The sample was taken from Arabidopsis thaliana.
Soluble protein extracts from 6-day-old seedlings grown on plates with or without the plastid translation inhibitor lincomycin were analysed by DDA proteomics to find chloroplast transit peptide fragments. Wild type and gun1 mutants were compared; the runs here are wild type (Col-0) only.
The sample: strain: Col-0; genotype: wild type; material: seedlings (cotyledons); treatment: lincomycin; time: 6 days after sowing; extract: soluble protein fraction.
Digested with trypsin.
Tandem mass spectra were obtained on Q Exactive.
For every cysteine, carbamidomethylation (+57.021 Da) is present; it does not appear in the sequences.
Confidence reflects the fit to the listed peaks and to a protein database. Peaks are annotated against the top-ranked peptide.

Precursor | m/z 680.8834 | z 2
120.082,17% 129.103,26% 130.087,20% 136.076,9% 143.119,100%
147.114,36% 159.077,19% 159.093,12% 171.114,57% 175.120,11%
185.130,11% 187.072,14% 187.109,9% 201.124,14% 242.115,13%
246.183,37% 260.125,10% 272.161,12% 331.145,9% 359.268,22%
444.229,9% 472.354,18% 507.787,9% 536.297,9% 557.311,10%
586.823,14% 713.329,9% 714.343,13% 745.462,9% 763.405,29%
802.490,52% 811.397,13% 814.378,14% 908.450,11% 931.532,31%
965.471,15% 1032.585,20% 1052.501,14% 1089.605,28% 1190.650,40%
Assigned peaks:
ion	m/z
y1 +K	147.11
y2 +V	246.18
y3 +I	359.27
y4 +L	472.35
y6 +CL	745.46
y7 +G	802.49
y8 +E	931.53
y9 +T	1032.59
y10 +G	1089.61
y11 +T	1190.65
b2 +AV	171.11
b3 +T	272.16
y1-H2O	129.10
y1-NH3	130.09
y9-H2O++	507.79
y10-H2O++	536.30
y11-H2O++	586.82
a2	143.12
int. TG	159.08
int. EG	187.07
int. VT	201.12
int. TGT-H2O	242.12
int. TGT	260.13
int. GCL	331.15
int. GCLL	444.23
Putative peptide: AVTGTEGCLLIVK
Confidence in the match: 0.99
Modifications: only the fixed ones
Elemental formula: C59H105N15O19S
Calculated monoisotopic mass: 1359.7432 Da
Mass error: +6.7 ppm
Explained intensity: 76%
Neutral mass: 1359.752 Da